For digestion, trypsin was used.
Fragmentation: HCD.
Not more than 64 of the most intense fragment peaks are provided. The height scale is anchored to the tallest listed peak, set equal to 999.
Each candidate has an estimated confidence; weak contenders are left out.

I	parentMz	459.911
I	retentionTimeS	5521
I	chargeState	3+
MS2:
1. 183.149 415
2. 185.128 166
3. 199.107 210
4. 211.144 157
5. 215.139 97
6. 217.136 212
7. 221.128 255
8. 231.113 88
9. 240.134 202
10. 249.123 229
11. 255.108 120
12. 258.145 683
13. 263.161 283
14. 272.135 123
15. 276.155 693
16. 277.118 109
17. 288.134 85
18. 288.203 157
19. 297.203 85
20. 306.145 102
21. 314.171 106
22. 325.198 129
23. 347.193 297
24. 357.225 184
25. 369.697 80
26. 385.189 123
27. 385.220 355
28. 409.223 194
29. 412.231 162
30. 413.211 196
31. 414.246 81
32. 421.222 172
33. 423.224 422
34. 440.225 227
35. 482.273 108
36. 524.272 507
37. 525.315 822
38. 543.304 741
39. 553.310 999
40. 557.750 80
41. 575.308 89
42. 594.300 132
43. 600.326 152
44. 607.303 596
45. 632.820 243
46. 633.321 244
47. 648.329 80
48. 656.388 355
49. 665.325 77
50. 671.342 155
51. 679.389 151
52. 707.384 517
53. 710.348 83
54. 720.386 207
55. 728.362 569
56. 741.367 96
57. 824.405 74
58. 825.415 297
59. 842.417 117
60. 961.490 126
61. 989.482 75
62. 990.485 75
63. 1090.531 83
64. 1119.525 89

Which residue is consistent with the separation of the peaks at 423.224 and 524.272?
Between the peaks lies a gap of 101.048, matching threonine (T), for which the residue mass is 101.048.

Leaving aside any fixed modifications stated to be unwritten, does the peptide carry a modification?
No, there is none to report.

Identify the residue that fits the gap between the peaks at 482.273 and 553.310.
The gap equals 71.037 and corresponds to alanine (A), which has a residue mass of 71.037.

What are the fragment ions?
| m/z | ion |
|---|---|
| 276.155 | y2 |
| 423.224 | y3 |
| 524.272 | y4 |
| 671.342 | y5 |
| 728.362 | y6 |
| 825.415 | y7 |
| 413.211 | y7^2 |
| 575.308 | y10^2 |
| 632.820 | y11^2 |
| 385.220 | b3 |
| 482.273 | b4 |
| 553.310 | b5 |
| 707.384 | b7 |
| 258.145 | y2-18 |
| 710.348 | y6-18 |
| 607.303 | b11-18^2 |
| 357.225 | a3 |
| 525.315 | a5 |
| 679.389 | a7 |
| 221.128 | internal-FT-28 |
| 231.113 | internal-FT-18 |
| 249.123 | internal-FT |
| 272.135 | internal-DR |
| 277.118 | internal-FE |
| 288.134 | internal-GFT-18 |
| 306.145 | internal-GFT |
| 325.198 | internal-RPA |
| 440.225 | internal-DRPA |
| 633.321 | y11^2 iso1 |

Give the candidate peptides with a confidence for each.
IDRPAPGFTFEK
Estimated probability: 99%

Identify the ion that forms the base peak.
mz=553.310; ion=b5; description=the first 5 residues (IDRPA), charge 1+